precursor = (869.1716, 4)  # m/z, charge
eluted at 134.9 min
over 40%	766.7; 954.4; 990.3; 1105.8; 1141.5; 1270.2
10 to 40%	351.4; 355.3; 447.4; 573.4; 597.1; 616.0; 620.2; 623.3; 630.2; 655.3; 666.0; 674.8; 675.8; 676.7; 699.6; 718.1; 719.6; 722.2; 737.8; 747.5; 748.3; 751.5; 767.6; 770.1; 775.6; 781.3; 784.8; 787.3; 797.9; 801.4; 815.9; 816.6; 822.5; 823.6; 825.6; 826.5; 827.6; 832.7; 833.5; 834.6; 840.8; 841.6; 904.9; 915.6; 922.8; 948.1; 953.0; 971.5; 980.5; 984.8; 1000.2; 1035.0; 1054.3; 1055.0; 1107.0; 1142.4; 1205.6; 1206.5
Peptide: FQSSAVMALQEACEAYLVGLFEDTN[+0.9840]LCAIHAK
Confidence in the match: 60%
Not ruled out: FQSSAVMALQEACEAYLVGLFEDTNLCAIHAK via the M+1 peak, probability 5%
Observed mass: 3472.657 Da
Fragment assignments for the first candidate: 355.3 -> y3; 620.2 -> b6; 751.5 -> b7; 816.6 -> y15++; 822.5 -> b8; 954.4 -> y17++; 971.5 -> y9; 990.3 -> y18++; 1000.2 -> b19++; 1055.0 -> y19++; 1105.8 -> y20++; 1141.5 -> y21++; 1270.2 -> y23++

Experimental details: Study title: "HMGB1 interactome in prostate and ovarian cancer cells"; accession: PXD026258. Source species: Homo sapiens. Experimental condition: material: cancer cells. Protease for the digest: trypsin. Data were collected with CID fragmentation on LTQ Orbitrap Velos. The fragment scans are low resolution (about ±0.5 m/z).